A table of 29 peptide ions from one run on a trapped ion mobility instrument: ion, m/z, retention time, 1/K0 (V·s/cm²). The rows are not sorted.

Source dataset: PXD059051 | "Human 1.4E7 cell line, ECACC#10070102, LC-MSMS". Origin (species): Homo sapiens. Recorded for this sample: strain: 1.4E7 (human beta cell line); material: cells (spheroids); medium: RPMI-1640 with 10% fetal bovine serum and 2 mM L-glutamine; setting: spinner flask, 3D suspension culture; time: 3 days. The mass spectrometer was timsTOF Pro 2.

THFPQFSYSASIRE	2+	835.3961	25.9	1.054
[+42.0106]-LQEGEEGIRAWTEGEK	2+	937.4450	25.8	1.146
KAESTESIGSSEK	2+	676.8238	5.2	0.916
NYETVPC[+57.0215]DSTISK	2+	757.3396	14.7	0.998
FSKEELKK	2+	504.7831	5.6	0.827
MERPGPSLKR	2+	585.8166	7.1	0.894
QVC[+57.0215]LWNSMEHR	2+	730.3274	22.3	1.003
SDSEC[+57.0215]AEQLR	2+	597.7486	8.3	0.863
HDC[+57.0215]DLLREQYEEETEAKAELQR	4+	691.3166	23.2	0.956
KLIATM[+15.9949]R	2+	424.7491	9.1	0.791
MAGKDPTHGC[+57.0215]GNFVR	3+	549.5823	9.0	0.841
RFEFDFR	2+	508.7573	26.4	0.834
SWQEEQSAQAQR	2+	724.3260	9.3	0.961
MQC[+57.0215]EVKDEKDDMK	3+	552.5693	6.3	0.826
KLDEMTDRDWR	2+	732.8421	13.7	0.984
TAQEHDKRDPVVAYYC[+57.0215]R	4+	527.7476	11.4	0.815
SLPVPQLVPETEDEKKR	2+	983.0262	24.2	1.151
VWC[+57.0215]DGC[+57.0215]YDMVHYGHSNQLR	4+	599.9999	21.6	0.882
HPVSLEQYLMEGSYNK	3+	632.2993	31.9	0.880
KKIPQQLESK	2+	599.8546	5.7	0.880
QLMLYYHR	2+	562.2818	20.0	0.890
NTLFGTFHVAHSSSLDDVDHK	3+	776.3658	24.6	1.000
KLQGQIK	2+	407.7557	9.6	0.761
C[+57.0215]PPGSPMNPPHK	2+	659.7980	8.4	0.929
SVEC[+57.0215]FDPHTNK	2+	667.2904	10.1	0.936
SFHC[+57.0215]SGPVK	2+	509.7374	6.4	0.804
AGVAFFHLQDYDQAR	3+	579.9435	31.1	0.827
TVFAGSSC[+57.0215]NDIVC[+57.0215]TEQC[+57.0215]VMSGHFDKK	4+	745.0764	30.0	0.916
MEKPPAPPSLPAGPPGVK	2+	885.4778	23.0	1.099